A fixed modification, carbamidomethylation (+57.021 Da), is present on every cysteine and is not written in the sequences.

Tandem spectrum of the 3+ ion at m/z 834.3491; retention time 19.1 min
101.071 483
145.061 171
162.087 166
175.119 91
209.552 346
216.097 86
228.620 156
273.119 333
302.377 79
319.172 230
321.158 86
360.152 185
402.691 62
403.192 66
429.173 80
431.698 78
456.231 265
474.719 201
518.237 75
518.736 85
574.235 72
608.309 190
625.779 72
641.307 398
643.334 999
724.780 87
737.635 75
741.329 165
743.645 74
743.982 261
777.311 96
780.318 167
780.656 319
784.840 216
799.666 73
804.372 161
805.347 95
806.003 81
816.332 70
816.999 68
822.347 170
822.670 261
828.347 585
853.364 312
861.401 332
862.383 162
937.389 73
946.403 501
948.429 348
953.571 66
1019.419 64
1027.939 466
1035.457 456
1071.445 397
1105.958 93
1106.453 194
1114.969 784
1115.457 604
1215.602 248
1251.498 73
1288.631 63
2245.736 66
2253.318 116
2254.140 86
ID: SGQSSYGQ[+0.9840]HSSGSSQSSGYGQHGSR - 0.99
Elemental formula: C98H145N35O43
Theoretical neutral mass: 2500.0235 Da
From protein: Filaggrin-2 (FLG2, Q5D862)
Protein's organism: Homo sapiens
Stretches of unproven order: S1-G2, G7-Q8, S11-S13, S14-Q15, G20-Q21, G23-S24
Assignments:
175.119 y1
319.172 y3
456.231 y4
228.620 y4++
641.307 y6
321.158 y6++
804.372 y7
402.691 y7++
861.401 y8
948.429 y9
474.719 y9++
1035.457 y10
518.237 y10++
625.779 y12++
741.329 y15++
784.840 y16++
853.364 y17++
946.403 y19++
1027.939 y20++
1071.445 y21++
1114.969 y22++
743.645 y22+++
145.061 b2
273.119 b3
360.152 b4
1251.498 b13
777.311 b16++
937.389 y19-H2O++
1019.419 y20-NH3++
1105.958 y22-H2O++
1106.453 y22-NH3++
429.173 b5-H2O
724.780 b15-H2O++
828.347 prec-H2O+++
216.097 internal QS
101.071 imm Q
518.736 y10++ isotope

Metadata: The sample was prepared from Homo sapiens. Sample conditions: material: cultured breast cancer cells. The protease here was trypsin. The technique used to fragment the peptides was HCD.